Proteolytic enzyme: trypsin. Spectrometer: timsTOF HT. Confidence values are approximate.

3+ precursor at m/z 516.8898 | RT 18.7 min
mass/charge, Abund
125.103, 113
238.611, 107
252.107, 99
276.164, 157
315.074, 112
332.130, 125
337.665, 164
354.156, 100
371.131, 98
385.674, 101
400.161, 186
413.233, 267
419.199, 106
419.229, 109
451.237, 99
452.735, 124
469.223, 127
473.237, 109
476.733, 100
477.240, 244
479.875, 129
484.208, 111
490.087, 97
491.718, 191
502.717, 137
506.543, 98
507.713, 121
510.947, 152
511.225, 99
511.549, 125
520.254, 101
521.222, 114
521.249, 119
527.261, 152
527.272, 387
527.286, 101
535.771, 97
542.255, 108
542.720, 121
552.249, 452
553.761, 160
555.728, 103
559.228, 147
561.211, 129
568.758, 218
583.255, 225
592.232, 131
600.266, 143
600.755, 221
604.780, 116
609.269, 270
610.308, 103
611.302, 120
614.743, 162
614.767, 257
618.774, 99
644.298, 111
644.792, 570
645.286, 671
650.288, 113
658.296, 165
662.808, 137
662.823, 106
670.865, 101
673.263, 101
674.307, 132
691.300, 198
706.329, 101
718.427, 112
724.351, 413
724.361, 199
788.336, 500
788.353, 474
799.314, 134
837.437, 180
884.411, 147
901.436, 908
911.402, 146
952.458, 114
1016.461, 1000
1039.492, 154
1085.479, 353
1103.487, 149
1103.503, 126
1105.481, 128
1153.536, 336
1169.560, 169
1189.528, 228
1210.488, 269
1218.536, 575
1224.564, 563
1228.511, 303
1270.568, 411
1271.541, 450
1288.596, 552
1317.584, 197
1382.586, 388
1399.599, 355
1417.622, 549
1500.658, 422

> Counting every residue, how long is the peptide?
Residues: 13.

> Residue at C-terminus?
That is arginine (R).

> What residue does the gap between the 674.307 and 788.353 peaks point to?
The match is asparagine (N): gap 114.046, residue mass 114.043.

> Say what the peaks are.
| m/z | ion |
|---|---|
| 1016.461 | y8 |
| 901.436 | y7 |
| 644.792 | y11(2+) |
| 1288.596 | y11 |
| 1417.622 | y12 |
| 788.353 | y6 |
| 552.249 | y9(2+) |
| 1271.541 | y11-NH3 |
| 724.351 | y6-CH4SO |
| 1270.568 | y11-H2O |
| 527.272 | y4 |
| 1399.599 | y12-H2O |
| 1085.479 | y9-H2O |
| 1153.536 | y10-CH4SO |
| 609.269 | y10(2+) |
| 413.233 | y3 |
| 600.755 | y10-NH3(2+) |
| 837.437 | y7-CH4SO |
| 276.164 | y2 |
| 1039.492 | y9-CH4SO |
| 1103.487 | y9 |
| 884.411 | y7-NH3 |
| 600.266 | y10-H2O(2+) |
| 674.307 | y5 |
| 332.130 | b3 |
| 952.458 | y8-CH4SO |
| 610.308 | y5-CH4SO |
| 385.674 | y6-H2O(2+) |
| 520.254 | y9-CH4SO(2+) |
| 511.225 | prec-NH3(3+) |

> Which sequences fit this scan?
MEANSN(deam)LNM(ox)NHTR
Certainty: 0.99

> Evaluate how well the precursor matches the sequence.
The calculated value is m/z 516.8892, and the resulting error is +1.2 ppm.

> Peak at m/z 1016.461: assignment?
That peak, m/z 1016.461, is y8: the last 8 residues (NLNMNHTR), charge 1+.

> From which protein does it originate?
Right-handed parallel beta-helix repeat-containing protein (D1631_18035, A0A3M7TK77), residues 242 to 254; number of other genes with the same peptide: 1.

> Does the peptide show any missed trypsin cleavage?
No missed cleavages.